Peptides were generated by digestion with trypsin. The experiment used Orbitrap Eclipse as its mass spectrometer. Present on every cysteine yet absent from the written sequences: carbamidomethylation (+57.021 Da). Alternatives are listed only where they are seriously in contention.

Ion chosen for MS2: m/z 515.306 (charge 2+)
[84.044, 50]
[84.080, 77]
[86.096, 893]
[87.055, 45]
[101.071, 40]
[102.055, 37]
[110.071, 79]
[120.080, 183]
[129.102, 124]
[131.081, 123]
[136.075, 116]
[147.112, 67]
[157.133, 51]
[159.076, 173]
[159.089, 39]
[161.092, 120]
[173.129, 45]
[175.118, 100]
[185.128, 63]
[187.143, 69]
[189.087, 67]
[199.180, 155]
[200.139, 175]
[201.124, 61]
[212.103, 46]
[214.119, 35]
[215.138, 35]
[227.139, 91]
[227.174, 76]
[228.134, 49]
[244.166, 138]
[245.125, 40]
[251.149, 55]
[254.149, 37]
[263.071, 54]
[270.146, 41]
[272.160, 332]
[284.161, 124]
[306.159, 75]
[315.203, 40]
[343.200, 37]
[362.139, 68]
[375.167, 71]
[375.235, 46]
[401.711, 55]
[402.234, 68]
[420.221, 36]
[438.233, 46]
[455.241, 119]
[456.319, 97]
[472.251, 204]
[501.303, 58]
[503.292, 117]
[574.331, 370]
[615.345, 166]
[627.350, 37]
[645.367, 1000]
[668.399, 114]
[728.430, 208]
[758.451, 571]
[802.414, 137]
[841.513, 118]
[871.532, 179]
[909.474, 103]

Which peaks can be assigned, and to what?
[(175.118, "y1 +R"), (375.235, "y3 +LS"), (503.292, "y4 +Q"), (574.331, "y5 +A"), (645.367, "y6 +A"), (758.451, "y7 +L"), (871.532, "y8 +L"), (159.076, "b2 +SA"), (272.160, "b3 +L"), (245.125, "y2-17"), (627.350, "y6-18"), (254.149, "b3-18"), (131.081, "a2"), (244.166, "a3"), (157.133, "internal AL-28"), (173.129, "internal LS-28"), (185.128, "internal AL"), (199.180, "internal LL-28"), (201.124, "internal LS"), (227.174, "internal LL"), (84.044, "immonium Q-17"), (86.096, "immonium L/I"), (101.071, "immonium Q")]

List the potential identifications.
* SALLAAQLSR (confidence 0.99)

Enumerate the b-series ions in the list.
b2 and b3.

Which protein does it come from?
Thrombospondin type 1 domain-containing protein (TGRH88_065850, A0A7J6JXE5), residues 487 to 496.

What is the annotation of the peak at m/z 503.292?
The peak at m/z 503.292 is y4: the last 4 residues (QLSR), charge 1+.